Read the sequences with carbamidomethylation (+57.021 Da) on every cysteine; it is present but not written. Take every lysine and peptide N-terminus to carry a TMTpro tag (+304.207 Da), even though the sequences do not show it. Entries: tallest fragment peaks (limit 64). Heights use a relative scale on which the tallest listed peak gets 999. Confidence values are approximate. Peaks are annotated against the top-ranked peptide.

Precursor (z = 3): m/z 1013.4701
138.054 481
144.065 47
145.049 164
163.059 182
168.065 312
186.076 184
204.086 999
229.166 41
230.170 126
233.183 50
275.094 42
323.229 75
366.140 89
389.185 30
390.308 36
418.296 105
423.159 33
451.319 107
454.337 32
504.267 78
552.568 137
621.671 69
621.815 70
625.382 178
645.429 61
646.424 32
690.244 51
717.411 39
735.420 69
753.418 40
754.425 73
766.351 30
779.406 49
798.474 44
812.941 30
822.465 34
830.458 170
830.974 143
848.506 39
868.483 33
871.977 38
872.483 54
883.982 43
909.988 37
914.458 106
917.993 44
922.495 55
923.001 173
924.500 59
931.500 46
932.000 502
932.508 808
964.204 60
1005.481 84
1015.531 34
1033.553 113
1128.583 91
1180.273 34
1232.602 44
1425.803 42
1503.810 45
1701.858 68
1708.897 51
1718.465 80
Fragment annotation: 451.319: y1; 625.382: y3; 754.425: y4; 914.458: y5; 1128.583: y7; 621.815: y8++; 418.296: b1; 645.429: b3; 390.308: a1; 138.054: oxonium HexNAc fragment; 144.065: oxonium HexNAc fragment; 168.065: oxonium HexNAc-2H2O; 186.076: oxonium HexNAc-H2O; 204.086: oxonium HexNAc; 366.140: oxonium HexHexNAc; 621.671: Y1+++; 830.458: Y0++; 932.000: Y1++; 1033.553: Y2++; 932.508: Y1++ 13C
Candidates:
  LN[Glycan:HexNAc2Hex6]ITCESSK [highly likely]
Modifications: an N-glycan of composition HexNAc2Hex6 on N2; Formula: C110[13C]14H210N16[15N]4O63S; Calculated monoisotopic mass: 3037.3915 Da; Error: -1.0 ppm; Share of listed intensity explained: 63%; Cleavages seen: 7 of 8; From protein: Anoctamin-6 (ANO6, Q4KMQ2); Order not shown by the fragments: none

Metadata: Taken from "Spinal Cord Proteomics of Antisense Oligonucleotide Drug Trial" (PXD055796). The sample analysed here came from Homo sapiens. The sample: run type: fraction series; material: spinal cord tissue; extract: high-pH reversed-phase peptide fraction; fraction: 86. Digestion of the proteins employed trypsin. Fragment spectra were generated by HCD and measured on Orbitrap Astral.